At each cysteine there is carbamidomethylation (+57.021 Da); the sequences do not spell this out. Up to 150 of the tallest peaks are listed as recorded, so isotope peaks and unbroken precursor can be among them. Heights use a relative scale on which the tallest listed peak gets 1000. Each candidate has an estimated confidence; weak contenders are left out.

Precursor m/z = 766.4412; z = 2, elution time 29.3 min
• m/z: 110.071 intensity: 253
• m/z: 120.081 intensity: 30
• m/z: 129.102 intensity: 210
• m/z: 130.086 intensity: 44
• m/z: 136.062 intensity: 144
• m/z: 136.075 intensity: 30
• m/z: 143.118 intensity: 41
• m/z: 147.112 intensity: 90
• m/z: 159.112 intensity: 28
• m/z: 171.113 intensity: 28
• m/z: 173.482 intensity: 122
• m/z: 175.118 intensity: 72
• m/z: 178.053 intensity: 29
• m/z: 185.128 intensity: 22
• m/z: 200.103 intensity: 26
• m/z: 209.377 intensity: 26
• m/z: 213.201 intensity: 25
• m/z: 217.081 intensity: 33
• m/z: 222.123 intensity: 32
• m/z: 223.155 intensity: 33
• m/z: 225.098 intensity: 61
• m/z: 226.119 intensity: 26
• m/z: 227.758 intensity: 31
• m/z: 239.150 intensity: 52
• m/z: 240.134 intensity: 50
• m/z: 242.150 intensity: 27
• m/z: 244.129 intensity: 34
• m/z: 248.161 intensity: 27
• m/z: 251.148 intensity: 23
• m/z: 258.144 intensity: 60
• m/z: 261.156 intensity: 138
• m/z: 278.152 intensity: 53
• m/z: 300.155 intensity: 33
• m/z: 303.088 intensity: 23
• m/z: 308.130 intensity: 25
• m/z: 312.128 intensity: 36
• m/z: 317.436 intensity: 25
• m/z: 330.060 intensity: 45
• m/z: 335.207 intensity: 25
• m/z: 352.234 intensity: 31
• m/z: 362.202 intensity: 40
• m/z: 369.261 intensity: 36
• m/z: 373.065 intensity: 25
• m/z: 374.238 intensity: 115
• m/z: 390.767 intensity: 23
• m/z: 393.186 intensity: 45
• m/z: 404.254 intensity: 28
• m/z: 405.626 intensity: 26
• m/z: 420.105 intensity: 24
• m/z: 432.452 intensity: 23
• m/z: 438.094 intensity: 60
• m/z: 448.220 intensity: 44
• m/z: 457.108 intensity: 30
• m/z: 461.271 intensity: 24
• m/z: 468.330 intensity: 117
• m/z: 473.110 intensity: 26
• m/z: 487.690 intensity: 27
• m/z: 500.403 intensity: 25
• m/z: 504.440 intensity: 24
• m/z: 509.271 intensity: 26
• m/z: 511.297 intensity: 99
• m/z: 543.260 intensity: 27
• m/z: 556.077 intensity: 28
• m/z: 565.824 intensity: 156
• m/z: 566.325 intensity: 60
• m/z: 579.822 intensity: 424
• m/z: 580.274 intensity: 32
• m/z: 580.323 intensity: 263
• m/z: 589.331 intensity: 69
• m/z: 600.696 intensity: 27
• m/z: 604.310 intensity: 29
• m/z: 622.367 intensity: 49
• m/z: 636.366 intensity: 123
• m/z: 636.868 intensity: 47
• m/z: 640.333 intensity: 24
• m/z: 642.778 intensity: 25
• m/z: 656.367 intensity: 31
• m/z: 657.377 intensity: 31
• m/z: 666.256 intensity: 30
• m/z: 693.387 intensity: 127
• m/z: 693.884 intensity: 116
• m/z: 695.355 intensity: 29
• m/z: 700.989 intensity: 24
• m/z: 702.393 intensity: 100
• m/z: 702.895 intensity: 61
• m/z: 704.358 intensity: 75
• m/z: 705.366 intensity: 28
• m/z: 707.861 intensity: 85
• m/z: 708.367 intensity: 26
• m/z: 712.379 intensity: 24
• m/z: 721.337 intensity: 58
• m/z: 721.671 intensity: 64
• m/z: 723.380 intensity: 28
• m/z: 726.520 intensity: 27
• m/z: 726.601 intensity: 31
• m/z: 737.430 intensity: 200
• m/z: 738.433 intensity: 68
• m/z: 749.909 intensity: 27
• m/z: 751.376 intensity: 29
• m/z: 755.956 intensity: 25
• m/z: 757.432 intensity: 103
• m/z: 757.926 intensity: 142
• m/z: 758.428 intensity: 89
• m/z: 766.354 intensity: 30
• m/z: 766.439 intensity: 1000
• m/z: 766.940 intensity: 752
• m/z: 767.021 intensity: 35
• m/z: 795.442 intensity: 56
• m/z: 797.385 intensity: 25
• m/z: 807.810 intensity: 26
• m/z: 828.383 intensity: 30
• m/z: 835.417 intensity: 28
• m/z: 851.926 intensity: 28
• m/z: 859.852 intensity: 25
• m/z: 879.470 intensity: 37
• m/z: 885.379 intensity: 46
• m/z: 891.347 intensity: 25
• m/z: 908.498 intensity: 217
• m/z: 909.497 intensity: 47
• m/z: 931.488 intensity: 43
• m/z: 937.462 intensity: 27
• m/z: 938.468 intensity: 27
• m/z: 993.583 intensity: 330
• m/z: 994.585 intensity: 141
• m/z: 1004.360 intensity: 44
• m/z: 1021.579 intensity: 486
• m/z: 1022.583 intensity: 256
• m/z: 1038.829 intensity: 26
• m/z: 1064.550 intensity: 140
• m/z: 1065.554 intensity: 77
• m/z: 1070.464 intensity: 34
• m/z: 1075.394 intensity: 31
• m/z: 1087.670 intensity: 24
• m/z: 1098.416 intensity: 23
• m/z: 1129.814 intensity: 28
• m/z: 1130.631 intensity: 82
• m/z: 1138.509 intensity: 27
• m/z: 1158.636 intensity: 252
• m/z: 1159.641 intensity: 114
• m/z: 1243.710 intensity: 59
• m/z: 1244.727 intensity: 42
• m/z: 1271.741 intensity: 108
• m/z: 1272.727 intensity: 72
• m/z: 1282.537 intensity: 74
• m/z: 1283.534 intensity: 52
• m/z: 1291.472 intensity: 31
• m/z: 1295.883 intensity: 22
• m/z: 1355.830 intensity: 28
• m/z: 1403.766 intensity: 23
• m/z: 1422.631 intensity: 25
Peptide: VRLVPGDGNIHINK (very strong)
PTMs: none
Mass error: +3.1 ppm
Bonds covered: 8 of 13
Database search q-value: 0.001
Source protein: Small ribosomal subunit protein uS9 (rpsI, T0D2S4)
Precursor neutral mass: 1530.868 Da
Peak assignments:
147.112: y1
261.156: y2
374.238: y3
511.297: y4
795.442: y7
1064.550: y10
369.261: b3
468.330: b4
737.430: b7
908.498: b9
1021.579: b10
1158.636: b11
579.822: b11^2
636.366: b12^2
693.387: b13^2
129.102: y1-18
130.086: y1-17
244.129: y2-17
239.150: b2-17
352.234: b3-17
993.583: a10
757.432: parent-18^2
757.926: parent-17^2
766.439: parent^2
223.155: internal IH-28
251.148: internal IH
110.071: immonium H
580.323: b11^2 isotope
636.868: b12^2 isotope
693.884: b13^2 isotope
738.433: b7 isotope
758.428: parent-17^2 isotope
766.940: parent^2 isotope
909.497: b9 isotope
994.585: a10 isotope
1022.583: b10 isotope
1065.554: y10 isotope
1159.641: b11 isotope

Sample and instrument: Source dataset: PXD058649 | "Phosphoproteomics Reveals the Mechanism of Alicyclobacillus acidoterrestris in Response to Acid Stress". The sample is from Alicyclobacillus acidoterrestris. Proteins were digested with trypsin. Acquisition: HCD on Q Exactive HF.